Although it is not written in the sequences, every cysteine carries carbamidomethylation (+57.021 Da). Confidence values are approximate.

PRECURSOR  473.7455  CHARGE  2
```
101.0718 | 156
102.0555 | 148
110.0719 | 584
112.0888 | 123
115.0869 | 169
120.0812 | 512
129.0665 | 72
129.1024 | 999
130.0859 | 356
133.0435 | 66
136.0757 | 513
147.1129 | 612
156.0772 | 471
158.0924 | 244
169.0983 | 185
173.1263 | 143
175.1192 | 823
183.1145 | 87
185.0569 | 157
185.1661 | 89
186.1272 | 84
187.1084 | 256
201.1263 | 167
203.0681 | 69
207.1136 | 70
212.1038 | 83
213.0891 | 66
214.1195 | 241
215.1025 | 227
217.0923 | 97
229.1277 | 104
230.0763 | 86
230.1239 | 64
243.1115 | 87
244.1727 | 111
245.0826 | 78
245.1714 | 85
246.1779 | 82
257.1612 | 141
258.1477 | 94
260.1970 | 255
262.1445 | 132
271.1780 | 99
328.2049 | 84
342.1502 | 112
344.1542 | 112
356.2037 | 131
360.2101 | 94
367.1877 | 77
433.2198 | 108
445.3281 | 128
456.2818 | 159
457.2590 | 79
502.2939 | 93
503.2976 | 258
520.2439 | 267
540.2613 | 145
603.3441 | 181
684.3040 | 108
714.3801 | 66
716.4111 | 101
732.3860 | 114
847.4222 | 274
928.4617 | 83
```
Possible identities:
1. VDETGNALK, secure
Mods: none
Elemental formula: C39H67N11O16
Calculated monoisotopic mass: 945.4767 Da
Precursor error: -0.3 ppm
Backbone bonds with an ion: 6 of 8
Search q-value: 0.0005
From protein: DNA topoisomerase 2-alpha (Top2a, P41516)
Protein positions: 277-285
Residues whose order the peaks leave open: G5-A7
Fragment annotation: 129.1024 -> y1-H2O | 147.1129 -> y1 | 130.0859 -> y1-NH3 | 847.4222 -> y8 | 187.1084 -> a2 | 260.1970 -> y2 | 215.1025 -> b2 | 603.3441 -> y6 | 102.0555 -> imm(E) | 732.3860 -> y7 | 344.1542 -> int. TGNA | 502.2939 -> y5 | 714.3801 -> y7-H2O

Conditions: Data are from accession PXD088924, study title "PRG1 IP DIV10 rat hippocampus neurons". The sample was prepared from Rattus norvegicus. Experimental condition: material: primary hippocampal neurons, immunoprecipitate; time: 10 days in vitro. The enzyme used for digestion was trypsin. Acquisition instrument: Q Exactive HF-X. Multiply charged fragments may be listed at their singly charged m/z, since the data were charge-deconvoluted.